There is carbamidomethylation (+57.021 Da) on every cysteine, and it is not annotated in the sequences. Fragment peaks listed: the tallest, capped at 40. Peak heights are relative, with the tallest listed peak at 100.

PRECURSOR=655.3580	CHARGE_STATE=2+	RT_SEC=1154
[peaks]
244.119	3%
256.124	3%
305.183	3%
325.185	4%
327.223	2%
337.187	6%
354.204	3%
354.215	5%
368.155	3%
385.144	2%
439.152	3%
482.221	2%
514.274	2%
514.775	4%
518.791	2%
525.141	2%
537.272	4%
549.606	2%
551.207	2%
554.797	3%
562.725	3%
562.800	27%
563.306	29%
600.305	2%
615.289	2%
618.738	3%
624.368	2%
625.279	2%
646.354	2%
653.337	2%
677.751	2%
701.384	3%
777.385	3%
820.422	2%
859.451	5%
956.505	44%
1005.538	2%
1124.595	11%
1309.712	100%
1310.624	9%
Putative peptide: GKPAPTGPEGLTGK
Confidence: very likely, 90%
Modifications: none; Chemical formula: C57H96N16O19; Monoisotopic mass: 1308.7038 Da; Error: -1.8 ppm; Share of listed intensity explained: 77%; Bonds covered: 6 of 13; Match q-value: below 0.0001; Organism: Caulobacter vibrioides; Precursor neutral mass: 1308.701 Da
Ion assignments:
y3	305.18
b4-NH3	337.19
b4	354.22
internal PTGPE	482.22
y11++	514.27
y12++	562.80
y12++ iso1	563.31
precursor-H2O++	646.35
y7	701.38
y9	859.45
y10	956.51
b11	1005.54
y12	1124.60
precursor	1309.71

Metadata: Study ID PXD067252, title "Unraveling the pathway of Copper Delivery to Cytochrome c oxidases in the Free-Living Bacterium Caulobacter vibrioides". This one is from Caulobacter vibrioides NA1000. The sample: strain: NA1000; material: whole cells. Proteolysis was carried out with trypsin. Acquired on timsTOF Pro.